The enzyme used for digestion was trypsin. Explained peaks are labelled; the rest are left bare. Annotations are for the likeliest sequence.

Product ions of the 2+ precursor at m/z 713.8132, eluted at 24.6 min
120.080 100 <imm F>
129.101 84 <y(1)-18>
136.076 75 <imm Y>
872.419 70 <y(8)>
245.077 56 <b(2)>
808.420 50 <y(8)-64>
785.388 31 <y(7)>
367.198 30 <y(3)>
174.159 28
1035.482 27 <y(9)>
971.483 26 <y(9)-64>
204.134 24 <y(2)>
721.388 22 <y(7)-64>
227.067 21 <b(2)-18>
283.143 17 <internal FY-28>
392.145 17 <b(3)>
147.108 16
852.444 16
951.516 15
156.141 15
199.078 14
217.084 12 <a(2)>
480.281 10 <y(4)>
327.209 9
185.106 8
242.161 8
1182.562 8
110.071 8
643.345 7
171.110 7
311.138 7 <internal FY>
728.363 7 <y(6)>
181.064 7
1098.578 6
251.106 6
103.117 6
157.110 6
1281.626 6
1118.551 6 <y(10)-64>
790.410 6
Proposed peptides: {"EDFYSGTM(+15.99)IYGK": "near certain, 99%"}
PTMs: oxidation on M8
Molecular formula: C64H91N13O22S
Theoretical neutral mass: 1425.6122 Da
Error: -0.3 ppm
Share of listed intensity explained: 78%
Precursor neutral mass: 1425.612 Da
Stretches of unproven order: E1-D2, T7-M8, G11-K12